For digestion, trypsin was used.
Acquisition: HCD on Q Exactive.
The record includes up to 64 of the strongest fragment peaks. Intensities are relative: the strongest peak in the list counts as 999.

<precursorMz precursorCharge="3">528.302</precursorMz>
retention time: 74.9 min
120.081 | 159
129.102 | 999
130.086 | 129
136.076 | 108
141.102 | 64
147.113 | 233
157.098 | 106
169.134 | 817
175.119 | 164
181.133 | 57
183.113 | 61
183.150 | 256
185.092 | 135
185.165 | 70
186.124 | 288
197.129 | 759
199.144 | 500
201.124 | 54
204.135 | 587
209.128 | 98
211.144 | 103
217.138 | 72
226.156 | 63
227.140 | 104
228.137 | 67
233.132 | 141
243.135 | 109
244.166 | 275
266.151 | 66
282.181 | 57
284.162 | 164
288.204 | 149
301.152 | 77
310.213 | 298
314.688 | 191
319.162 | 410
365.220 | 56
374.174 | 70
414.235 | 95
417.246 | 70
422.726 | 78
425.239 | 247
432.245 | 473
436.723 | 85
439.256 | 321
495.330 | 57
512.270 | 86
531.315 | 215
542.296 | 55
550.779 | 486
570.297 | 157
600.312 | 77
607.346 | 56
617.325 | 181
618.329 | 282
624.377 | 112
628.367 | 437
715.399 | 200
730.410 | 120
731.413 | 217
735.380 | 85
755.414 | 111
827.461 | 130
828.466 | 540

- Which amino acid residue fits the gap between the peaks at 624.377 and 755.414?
  Observed 131.037, residue mass 131.040, matched to methionine (M).

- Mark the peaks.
  147.113 y(1) +K
204.135 y(2) +G
319.162 y(3) +D
432.245 y(4) +L
531.315 y(5) +V
628.367 y(6) +P
314.688 y(6)++
715.399 y(7) +S
186.124 b(2) +GK
495.330 b(5) +PVI
624.377 b(6) +E
755.414 b(7) +M
129.102 y(1)-H2O
130.086 y(1)-NH3
301.152 y(3)-H2O
414.235 y(4)-H2O
266.151 b(3)-NH3
365.220 b(4)-NH3
183.113 b(4)-NH3++
607.346 b(6)-NH3
284.162 int. SPV
310.213 int. PVI
374.174 int. IEM
425.239 int. PVLD
439.256 int. PVIE
570.297 int. PVIEM

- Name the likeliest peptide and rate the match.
  1. GKPVIEMLSPVLDGK (prob. 0.99)

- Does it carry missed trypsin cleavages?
  Zero missed sites.

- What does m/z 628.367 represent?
  The signal at m/z 628.367 corresponds to y(6), namely the last 6 residues (PVLDGK), charge 1+.